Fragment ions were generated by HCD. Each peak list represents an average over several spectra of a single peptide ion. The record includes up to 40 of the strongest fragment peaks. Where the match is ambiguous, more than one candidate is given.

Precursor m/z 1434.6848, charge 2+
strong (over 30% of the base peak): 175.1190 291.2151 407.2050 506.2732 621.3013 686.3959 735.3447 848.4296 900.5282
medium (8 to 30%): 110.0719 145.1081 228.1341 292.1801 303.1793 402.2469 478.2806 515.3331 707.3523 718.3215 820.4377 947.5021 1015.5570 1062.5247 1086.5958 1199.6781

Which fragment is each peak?
y1+ +R	175.1190
y2+ +Q	303.1793
y3+ +V	402.2469
y4+ +L	515.3331
y6+ +GN	686.3959
y8+ +TI	900.5282
y9+ +D	1015.5570
y10+ +A	1086.5958
y11+ +L	1199.6781
b1+ +(+144.10)-F	292.1801
b2+ +D	407.2050
b3+ +V	506.2732
b4+ +D	621.3013
b5+ +N	735.3447
b6+ +L	848.4296
b7+ +V	947.5021
b8+ +D	1062.5247
b5-NH3+	718.3215
a3+	478.2806
a5+	707.3523
a6+	820.4377
internal-NL	228.1341
intact tag	145.1081

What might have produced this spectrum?
(+144.10)-FDVDNLVDMC(+57.02)NSDLADTIGNLVQR
Confidence in the match: high, 99%
Other contenders: none